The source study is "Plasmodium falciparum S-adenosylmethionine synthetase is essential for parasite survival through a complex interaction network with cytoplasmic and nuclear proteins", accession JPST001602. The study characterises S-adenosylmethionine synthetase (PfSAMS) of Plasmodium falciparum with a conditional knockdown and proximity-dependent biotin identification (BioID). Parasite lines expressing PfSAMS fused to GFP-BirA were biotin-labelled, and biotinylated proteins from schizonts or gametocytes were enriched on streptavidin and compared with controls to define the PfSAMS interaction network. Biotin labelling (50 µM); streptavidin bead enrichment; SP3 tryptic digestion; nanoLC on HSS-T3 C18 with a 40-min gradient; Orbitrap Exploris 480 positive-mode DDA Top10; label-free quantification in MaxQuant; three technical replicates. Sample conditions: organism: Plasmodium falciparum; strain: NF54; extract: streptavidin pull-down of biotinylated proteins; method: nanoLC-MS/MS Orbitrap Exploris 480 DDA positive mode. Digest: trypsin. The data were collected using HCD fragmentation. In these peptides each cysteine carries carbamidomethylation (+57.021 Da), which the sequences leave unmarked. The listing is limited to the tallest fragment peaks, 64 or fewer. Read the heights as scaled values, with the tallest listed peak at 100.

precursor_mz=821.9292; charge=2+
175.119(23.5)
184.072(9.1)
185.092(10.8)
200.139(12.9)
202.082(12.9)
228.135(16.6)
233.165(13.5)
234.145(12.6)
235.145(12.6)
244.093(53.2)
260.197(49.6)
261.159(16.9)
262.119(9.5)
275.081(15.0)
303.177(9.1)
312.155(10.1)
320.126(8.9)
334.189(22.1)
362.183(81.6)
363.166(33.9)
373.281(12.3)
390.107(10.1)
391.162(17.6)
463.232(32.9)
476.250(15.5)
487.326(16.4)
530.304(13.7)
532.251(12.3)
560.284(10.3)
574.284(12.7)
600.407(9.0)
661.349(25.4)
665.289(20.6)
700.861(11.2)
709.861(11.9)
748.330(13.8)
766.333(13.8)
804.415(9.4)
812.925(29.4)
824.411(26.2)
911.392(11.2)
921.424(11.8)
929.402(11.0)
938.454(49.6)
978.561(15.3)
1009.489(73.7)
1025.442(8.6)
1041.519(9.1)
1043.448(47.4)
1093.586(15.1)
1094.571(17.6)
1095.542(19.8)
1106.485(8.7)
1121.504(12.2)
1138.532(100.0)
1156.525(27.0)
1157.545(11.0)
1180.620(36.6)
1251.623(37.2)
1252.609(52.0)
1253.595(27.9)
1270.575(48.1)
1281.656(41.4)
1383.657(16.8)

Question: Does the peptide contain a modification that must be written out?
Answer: Yes, it bears cyclisation to pyroglutamate on the N-terminus.

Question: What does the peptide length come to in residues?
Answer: A total of 14 residues.

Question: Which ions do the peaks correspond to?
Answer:
- 260.20: y2
- 373.28: y3
- 487.33: y4
- 600.41: y5
- 978.56: y8
- 1093.59: y9
- 1180.62: y10
- 1281.66: y11
- 709.86: y12 2+
- 362.18: b3
- 463.23: b4
- 665.29: b6
- 766.33: b7
- 929.40: b8
- 1043.45: b9
- 1156.53: b10
- 1270.58: b11
- 1383.66: b12
- 700.86: y12-H2O 2+
- 532.25: b5-H2O
- 748.33: b7-H2O
- 911.39: b8-H2O
- 1025.44: b9-H2O
- 1138.53: b10-H2O
- 334.19: a3
- 812.93: p-H2O 2+
- 200.14: int(NL-CO)
- 228.14: int(NL)

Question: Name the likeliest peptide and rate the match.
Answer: [-17.0265]-QIHTSDTYNLNILK (0.99)
Likely interfering peptide: AGDFLEANYMNLQR (2+), giving y1 175.12, b3 244.09, y2 303.18, b4 391.16, y4 530.30, y5 661.35, y6 824.41, y7 938.45, y8 1009.49, y10 1251.62